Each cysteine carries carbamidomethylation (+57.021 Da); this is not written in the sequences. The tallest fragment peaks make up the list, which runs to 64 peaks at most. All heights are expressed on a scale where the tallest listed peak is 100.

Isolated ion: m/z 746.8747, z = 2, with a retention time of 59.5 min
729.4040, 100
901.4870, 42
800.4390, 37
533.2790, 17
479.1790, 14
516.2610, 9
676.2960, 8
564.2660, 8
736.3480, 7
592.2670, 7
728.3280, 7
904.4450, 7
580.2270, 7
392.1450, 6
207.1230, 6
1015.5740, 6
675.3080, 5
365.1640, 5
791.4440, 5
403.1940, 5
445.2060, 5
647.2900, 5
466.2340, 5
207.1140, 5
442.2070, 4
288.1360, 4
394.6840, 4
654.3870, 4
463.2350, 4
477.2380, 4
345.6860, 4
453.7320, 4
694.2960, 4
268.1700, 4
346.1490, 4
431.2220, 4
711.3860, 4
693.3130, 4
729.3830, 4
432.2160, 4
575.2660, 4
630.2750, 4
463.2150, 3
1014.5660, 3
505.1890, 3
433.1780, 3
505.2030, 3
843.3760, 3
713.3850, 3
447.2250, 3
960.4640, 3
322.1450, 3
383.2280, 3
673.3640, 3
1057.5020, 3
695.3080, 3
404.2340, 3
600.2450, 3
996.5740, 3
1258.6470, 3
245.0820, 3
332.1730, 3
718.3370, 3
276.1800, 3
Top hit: SFEDLTAPVPNFR [0.99]
Modifications: none
Chemical formula: C68H101N17O21
Mass error: -0.6 ppm
Intensity explained: 59%
Bonds covered: 7 of 12
Precursor neutral mass: 1491.735 Da
Residues the ladder does not order: S1-F2, E3-D4, P8-V9, N11-R13
Interpreted peaks:
mz,ion
729.40,y6
901.49,y8
800.44,y7
533.28,y4
479.18,b4
516.26,y4-17
564.27,a5
592.27,b5
392.15,internal FED
675.31,b6-18
207.11,a2
693.31,b6
1014.57,y9
843.38,b8-18
960.46,b9
383.23,internal LTAP
1057.50,b10
996.57,y9-18
1258.65,y11

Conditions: Enzyme used for proteolysis: trypsin. For these measurements the instrument was Q Exactive.